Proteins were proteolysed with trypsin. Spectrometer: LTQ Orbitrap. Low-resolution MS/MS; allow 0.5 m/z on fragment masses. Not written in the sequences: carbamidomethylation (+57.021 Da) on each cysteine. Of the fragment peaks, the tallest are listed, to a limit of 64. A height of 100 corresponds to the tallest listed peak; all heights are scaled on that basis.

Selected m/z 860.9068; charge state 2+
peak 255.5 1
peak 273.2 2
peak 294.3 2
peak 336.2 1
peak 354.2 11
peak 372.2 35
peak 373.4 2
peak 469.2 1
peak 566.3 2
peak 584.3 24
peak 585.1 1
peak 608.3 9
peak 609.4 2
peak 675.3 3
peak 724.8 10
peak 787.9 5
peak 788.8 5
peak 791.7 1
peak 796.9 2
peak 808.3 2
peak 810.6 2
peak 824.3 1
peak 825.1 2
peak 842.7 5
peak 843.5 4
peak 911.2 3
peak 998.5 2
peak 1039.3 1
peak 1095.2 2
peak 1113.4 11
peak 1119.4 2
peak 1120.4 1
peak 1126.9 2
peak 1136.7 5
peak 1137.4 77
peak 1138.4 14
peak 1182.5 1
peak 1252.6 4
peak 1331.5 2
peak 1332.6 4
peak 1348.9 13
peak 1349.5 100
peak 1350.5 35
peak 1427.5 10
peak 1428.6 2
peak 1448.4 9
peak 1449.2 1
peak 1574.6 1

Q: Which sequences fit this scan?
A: {"SGKVPDPESTDNAEFK": "99%"}

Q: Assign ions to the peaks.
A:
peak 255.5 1 none
peak 273.2 2 b3
peak 294.3 2 none
peak 336.2 1 none
peak 354.2 11 b4-18
peak 372.2 35 b4
peak 373.4 2 b4 isotope
peak 469.2 1 none
peak 566.3 2 none
peak 584.3 24 b6
peak 585.1 1 b6 isotope
peak 608.3 9 y5
peak 609.4 2 y5 isotope
peak 675.3 3 y12^2
peak 724.8 10 y13^2
peak 787.9 5 b15^2
peak 788.8 5 y14^2
peak 791.7 1 none
peak 796.9 2 none
peak 808.3 2 none
peak 810.6 2 b8
peak 824.3 1 y7
peak 825.1 2 none
peak 842.7 5 none
peak 843.5 4 none
peak 911.2 3 y8
peak 998.5 2 none
peak 1039.3 1 none
peak 1095.2 2 none
peak 1113.4 11 b11
peak 1119.4 2 none
peak 1120.4 1 none
peak 1126.9 2 none
peak 1136.7 5 none
peak 1137.4 77 y10
peak 1138.4 14 y10 isotope
peak 1182.5 1 none
peak 1252.6 4 y11
peak 1331.5 2 y12-18
peak 1332.6 4 y12-17
peak 1348.9 13 none
peak 1349.5 100 y12
peak 1350.5 35 y12 isotope
peak 1427.5 10 b14
peak 1428.6 2 b14 isotope
peak 1448.4 9 y13
peak 1449.2 1 y13 isotope
peak 1574.6 1 b15

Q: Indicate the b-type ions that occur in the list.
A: b3, b4, b6, b8, b11, b14 and b15.